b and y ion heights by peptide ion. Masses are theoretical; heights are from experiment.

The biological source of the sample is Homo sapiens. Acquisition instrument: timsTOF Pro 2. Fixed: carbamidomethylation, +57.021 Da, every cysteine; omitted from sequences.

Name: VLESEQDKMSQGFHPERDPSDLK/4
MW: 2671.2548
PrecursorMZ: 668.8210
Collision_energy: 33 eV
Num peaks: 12
260.197 81 y2
559.309 100 y5
597.299 81 y10^2
638.298 82 b11^2
699.344 7 y12^2
857.399 20 b15^2
872.410 94 y15^2
936.457 89 y16^2
1056.532 34 y9
1149.526 49 b20^2
1193.591 57 y10
1397.681 20 y12

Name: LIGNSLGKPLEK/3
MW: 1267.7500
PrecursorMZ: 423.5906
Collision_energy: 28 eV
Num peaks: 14
276.155 49 y2
389.239 34 y3
436.266 16 y8^2
485.272 20 b5
486.292 100 y4
493.287 70 y9^2
497.308 34 b10^2
521.798 99 y10^2
578.340 53 y11^2
614.387 33 y5
671.409 37 y6
784.493 40 y7
871.525 31 y8
1042.589 33 y10

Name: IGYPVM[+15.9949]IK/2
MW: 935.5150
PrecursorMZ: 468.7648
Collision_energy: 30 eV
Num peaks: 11
260.197 4 y2
334.176 4 b3
407.232 21 y3
431.229 5 b4
506.301 7 y4
530.297 1 b5
603.353 100 y5
677.333 4 b6
766.417 14 y6
790.417 5 b7
823.438 47 y7

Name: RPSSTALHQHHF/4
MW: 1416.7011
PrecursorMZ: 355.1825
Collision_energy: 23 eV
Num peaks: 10
303.145 46 y2
341.193 31 b3
428.225 58 b4
440.204 39 y3
445.225 100 y7^2
568.263 47 y4
705.322 42 y5
818.406 47 y6
889.443 24 y7
1077.522 47 y9

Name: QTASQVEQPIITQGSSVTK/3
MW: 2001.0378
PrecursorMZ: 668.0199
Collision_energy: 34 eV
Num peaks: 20
230.114 46 b2
388.183 43 b4
404.214 64 y8^2
434.261 81 y4
460.756 40 y9^2
516.241 100 b5
565.824 85 y11^2
578.314 61 y6
615.310 52 b6
629.854 38 y12^2
706.373 31 y7
743.909 41 y14^2
744.352 17 b7
807.421 48 y8
872.411 27 b8
920.505 43 y9
1033.589 35 y10
1082.548 21 b10
1130.642 64 y11
1195.632 25 b11

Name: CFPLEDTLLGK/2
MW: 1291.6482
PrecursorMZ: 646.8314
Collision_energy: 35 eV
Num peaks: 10
308.106 88 b2
405.159 71 b3
430.302 62 y4
531.350 64 y5
646.377 84 y6
647.286 89 b5
775.420 59 y7
888.504 66 y8
985.556 100 y9
1132.625 84 y10

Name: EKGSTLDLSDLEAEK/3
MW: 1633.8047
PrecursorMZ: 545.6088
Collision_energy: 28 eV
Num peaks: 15
258.145 74 b2
347.193 75 y3
366.182 62 b7^2
476.235 70 y4
503.246 55 b5
589.319 24 y5
616.330 51 b6
660.830 56 y12^2
689.341 34 y13^2
704.346 55 y6
731.357 71 b7
791.378 100 y7
844.441 43 b8
904.462 65 y8
1019.489 30 y9

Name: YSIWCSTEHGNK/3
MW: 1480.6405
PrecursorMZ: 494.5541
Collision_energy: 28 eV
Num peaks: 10
261.156 89 y2
559.738 100 y9^2
584.279 48 y5
659.796 41 y11^2
685.326 33 y6
710.297 53 b5
772.358 43 y7
898.376 33 b7
932.389 41 y8
1118.468 28 y9

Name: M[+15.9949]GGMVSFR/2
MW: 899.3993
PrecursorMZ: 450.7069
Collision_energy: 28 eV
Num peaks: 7
322.187 41 y2
393.126 40 b4
409.219 60 y3
508.288 70 y4
639.328 100 y5
696.350 22 y6
753.371 43 y7